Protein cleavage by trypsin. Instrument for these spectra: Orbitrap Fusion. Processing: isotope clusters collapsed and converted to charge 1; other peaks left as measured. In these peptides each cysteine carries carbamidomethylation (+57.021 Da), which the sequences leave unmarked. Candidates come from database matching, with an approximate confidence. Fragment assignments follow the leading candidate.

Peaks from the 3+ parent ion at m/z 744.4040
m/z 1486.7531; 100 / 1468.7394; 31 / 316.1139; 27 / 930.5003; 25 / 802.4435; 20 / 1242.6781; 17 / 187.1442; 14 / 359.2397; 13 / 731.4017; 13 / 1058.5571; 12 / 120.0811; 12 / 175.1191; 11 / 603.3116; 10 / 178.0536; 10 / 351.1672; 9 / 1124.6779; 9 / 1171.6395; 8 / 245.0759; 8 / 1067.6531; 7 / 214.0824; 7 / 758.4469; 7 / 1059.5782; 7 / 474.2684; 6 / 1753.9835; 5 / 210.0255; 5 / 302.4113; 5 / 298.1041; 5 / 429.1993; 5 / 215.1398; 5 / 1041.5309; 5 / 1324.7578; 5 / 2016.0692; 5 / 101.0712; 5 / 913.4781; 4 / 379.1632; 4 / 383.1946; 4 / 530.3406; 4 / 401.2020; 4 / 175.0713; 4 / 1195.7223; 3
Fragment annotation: 530.3406 -> y4+; 758.4469 -> y6+; 1067.6531 -> y9+; 1124.6779 -> y10+; 1195.7223 -> y11+; 1324.7578 -> y12+; 1753.9835 -> y16+; 175.0713 -> b2+; 379.1632 -> b4+; 214.0824 -> b3-H2O+; 351.1672 -> a4+; 101.0712 -> immonium Q; 120.0811 -> immonium F
Candidate: SSGFVQSTIEAGPLVLDLNRK
Confidence: 90%
Not ruled out: none
Theoretical neutral mass: 2230.1957 Da
Error: -2.5 ppm
Backbone bonds with an ion: 9 of 20
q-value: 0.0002
Precursor neutral mass: 2230.190 Da